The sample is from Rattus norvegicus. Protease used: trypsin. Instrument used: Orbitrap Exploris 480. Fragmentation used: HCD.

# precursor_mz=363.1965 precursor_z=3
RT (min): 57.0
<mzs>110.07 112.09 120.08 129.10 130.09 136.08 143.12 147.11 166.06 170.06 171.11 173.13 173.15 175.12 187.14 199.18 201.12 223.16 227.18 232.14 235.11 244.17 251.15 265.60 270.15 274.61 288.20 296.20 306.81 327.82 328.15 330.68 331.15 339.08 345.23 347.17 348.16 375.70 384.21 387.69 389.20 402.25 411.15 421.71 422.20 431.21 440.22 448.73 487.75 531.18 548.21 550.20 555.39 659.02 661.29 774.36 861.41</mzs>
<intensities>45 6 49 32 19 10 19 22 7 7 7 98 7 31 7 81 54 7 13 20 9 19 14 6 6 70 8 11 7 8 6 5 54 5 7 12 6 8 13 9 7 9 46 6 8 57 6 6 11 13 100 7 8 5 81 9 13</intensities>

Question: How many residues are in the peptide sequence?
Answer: Peptide length = 9 residues.

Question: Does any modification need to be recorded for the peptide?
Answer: Affirmative: methylthio (MMTS) blocking on C8.

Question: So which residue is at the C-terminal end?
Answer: Arginine, R.

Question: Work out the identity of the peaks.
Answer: 175.12 [y1 +R]; 411.15 [y3 +SC(mmts)]; 548.21 [y4 +H]; 274.61 [y4++]; 661.29 [y5 +I]; 331.15 [y5++]; 774.36 [y6 +I]; 387.69 [y6++]; 861.41 [y7 +S]; 431.21 [y7++]; 487.75 [y8++ +I]; 227.18 [b2 +LI]; 531.18 [y4-NH3]; 265.60 [y4-H2O++]; 422.20 [y7-H2O++]; 296.20 [b3-H2O]; 199.18 [a2]; 173.13 [internal IS-CO]; 201.12 [internal IS]; 223.16 [internal IH-CO]; 251.15 [internal IH]; 110.07 [immonium H]; 112.09 [immonium R-NH3]

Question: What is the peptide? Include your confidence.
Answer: LISIIHSC(mmts)R (confidence 99%)

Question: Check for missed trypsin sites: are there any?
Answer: There are none.